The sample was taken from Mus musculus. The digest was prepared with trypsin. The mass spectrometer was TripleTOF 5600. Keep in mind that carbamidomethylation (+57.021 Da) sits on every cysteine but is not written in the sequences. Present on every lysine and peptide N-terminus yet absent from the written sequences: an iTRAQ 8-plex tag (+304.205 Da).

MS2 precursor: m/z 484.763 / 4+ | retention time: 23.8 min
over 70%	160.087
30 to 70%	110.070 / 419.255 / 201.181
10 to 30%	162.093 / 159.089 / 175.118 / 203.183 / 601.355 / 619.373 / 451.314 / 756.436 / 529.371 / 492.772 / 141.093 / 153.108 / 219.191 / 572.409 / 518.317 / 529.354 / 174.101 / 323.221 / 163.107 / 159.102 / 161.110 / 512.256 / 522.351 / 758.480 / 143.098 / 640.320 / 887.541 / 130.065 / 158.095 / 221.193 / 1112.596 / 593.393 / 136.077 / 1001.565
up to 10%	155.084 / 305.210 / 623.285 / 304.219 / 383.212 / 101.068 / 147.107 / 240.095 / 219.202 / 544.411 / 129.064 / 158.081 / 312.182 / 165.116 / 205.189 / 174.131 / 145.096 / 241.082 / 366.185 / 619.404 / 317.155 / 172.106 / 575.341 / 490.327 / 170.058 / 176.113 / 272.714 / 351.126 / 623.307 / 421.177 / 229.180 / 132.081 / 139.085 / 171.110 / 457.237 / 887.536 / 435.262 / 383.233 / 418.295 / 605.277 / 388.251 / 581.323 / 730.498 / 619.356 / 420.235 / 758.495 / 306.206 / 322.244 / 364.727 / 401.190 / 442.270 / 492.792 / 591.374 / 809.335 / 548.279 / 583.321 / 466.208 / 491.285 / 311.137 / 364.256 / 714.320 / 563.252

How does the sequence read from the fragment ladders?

The precursor is at m/z 484.763, its charge is 4+, and its neutral mass is 1935.023 Da.

The y series is read from the C-terminus and starts from water plus a proton (19.018):
y1 175.118: +156.100 = R
y2 312.182: +137.064 = H
y3 383.212: +71.030 = A
y4 512.256: +129.044 = E
y5 640.320: +128.064 = Q
Mass difference, last y ion to MH+: 1295.71 = an unread stretch

In the b series, reading runs from the N-terminus and begins at a proton (1.007):
b1 419.255: +418.248 = N with the terminal +304.21
b2 518.317: +99.062 = V
b3 619.373: +101.056 = T
b4 756.436: +137.063 = H
b ion 1112.596: +356.160 = an unread stretch

b 1112.596 plus y 640.320 differs from the neutral mass plus two protons by 184.12 = possibly A + L/I (order not shown)

Sequence with mass gaps: NVTH{356.160}{184.12}QEAHR.

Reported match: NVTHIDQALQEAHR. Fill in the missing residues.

356.160: IDQ, 356.170 by calculation
184.12: AL, 184.121 by calculation
Peptide mass: 1935.023 Da (calculated).

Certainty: 0.99
Ions assigned: {"y1": 175.118, "y2": 312.182, "y3": 383.212, "y4": 512.256, "y5": 640.320, "b1": 419.255, "b2": 518.317, "b3": 619.373, "b4": 756.436, "b5++": 435.262, "b6++": 492.772, "b7": 1112.596, "y1-NH3": 158.095, "y3-NH3": 366.185, "y5-NH3": 623.285, "b3-H2O": 601.355, "b7-NH3++": 548.279, "b8-H2O++": 583.321, "a2": 490.327, "a3": 591.374, "H immonium": 110.070, "cleaved tag": 305.210}